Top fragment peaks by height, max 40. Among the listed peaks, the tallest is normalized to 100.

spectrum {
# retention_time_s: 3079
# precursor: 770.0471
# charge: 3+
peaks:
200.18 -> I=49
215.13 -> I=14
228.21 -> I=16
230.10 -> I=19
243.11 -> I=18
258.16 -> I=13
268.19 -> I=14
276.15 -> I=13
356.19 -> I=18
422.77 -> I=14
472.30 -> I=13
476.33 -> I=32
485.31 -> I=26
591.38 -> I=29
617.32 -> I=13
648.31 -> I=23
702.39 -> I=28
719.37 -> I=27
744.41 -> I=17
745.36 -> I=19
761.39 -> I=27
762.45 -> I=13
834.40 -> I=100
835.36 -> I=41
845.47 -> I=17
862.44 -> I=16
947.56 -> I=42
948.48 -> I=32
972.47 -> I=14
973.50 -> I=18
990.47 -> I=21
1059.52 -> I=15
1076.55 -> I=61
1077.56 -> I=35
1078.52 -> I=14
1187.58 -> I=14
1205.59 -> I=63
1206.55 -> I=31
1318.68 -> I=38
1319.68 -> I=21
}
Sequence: NLQEYLTQLEELDQDSLEK
Est. probability: 99%
PTMs: none
Formula: C99H158N24O39
Precursor error: +3.3 ppm
Explained intensity: 89%
From protein: Periplasmic solute binding protein (Nmar_0328, A9A440)
Residues the ladder does not order: N1-L2, S16-L17, E18-K19
Annotated peaks: a2 (200.18), b2 (228.21), b4^2+ (243.11), y2-H2O (258.16), y2 (276.15), b3 (356.19), y4 (476.33), b4 (485.31), y5 (591.38), b5 (648.31), y6-NH3 (702.39), y6 (719.37), b6-NH3 (744.41), b6 (761.39), b6 isotope (762.45), y7 (834.40), y7 isotope (835.36), b7-NH3 (845.47), b7 (862.44), y8 (947.56), y8 isotope (948.48), b8-H2O (972.47), b8-NH3 (973.50), b8 (990.47), y9-NH3 (1059.52), y9 (1076.55), y9 isotope (1077.56), y10-H2O (1187.58), y10 (1205.59), y10 isotope (1206.55), y11 (1318.68), y11 isotope (1319.68)

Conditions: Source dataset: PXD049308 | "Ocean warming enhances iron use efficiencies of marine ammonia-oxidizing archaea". Species: Nitrosopumilus maritimus SCM1. The proteins underwent trypsin digestion. MS instrument: Orbitrap Fusion. Fragment masses are of low resolution, good to about 0.5 m/z.